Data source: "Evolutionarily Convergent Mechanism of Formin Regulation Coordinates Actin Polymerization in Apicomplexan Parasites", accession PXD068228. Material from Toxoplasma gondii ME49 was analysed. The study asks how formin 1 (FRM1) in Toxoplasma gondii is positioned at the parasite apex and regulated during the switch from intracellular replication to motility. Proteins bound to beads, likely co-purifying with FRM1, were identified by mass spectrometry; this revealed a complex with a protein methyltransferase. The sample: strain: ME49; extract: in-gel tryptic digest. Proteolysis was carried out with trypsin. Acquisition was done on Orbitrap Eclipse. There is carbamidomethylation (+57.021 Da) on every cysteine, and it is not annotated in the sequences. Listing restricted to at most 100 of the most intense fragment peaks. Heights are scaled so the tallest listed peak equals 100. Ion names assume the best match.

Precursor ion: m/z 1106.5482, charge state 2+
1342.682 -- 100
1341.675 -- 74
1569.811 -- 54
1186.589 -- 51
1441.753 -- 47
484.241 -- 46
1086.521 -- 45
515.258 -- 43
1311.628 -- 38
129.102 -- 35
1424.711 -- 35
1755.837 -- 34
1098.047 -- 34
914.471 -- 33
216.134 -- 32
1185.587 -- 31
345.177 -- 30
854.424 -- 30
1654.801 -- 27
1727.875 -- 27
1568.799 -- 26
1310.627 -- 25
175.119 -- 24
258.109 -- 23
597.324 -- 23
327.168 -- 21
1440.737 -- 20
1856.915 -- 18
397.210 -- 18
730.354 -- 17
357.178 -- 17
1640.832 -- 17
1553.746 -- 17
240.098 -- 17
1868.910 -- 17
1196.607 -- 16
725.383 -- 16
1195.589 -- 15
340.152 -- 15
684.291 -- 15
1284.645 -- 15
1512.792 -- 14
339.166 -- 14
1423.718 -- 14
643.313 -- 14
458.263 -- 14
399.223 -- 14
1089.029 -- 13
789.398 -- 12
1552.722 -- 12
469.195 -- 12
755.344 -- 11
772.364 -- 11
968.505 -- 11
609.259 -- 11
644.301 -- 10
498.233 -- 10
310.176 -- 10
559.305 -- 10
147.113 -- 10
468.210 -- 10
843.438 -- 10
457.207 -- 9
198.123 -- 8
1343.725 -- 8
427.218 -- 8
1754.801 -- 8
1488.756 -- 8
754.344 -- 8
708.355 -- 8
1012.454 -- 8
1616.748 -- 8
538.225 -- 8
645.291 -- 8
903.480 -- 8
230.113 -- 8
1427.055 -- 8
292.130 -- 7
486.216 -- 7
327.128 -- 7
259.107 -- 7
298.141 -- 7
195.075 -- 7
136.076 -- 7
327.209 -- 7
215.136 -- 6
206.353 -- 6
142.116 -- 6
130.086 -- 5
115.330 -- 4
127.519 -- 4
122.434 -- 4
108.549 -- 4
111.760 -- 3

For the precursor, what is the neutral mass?
The neutral mass is 2211.082 Da, from (m/z − 1.00728) × 2.

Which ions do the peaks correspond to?
m/z 175.119: y1 +R
m/z 515.258: y4 +PQD
m/z 643.313: y6 +GA
m/z 730.354: y7 +S
m/z 843.438: y8 +L
m/z 914.471: y9 +A
m/z 1086.521: y11 +GD
m/z 1185.587: y12 +V
m/z 1284.645: y13 +V
m/z 1341.675: y14 +G
m/z 1440.737: y15 +V
m/z 1568.799: y17 +GA
m/z 258.109: b2 +QE
m/z 357.178: b3 +V
m/z 486.216: b4 +E
m/z 644.301: b6 +SA
m/z 498.233: y4-NH3
m/z 1012.454: y10-NH3
m/z 1423.718: y15-NH3
m/z 240.098: b2-H2O
m/z 339.166: b3-H2O
m/z 340.152: b3-NH3
m/z 468.210: b4-H2O
m/z 469.195: b4-NH3
m/z 684.291: b7-NH3
m/z 754.344: b8-H2O
m/z 1552.722: b17-NH3
m/z 230.113: a2
m/z 1098.047: prec-NH3 2+
m/z 1342.682: y14 iso1

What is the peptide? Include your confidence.
- QEVESAGAVGVVGDALSGAPQDR [99%]

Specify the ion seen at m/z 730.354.
m/z 730.354 is assigned as y7, that is, the last 7 residues (SGAPQDR), charge 1+.

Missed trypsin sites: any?
Missed cleavages: none.

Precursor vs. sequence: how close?
Calculated m/z 1106.5457 implies an error of +2.3 ppm.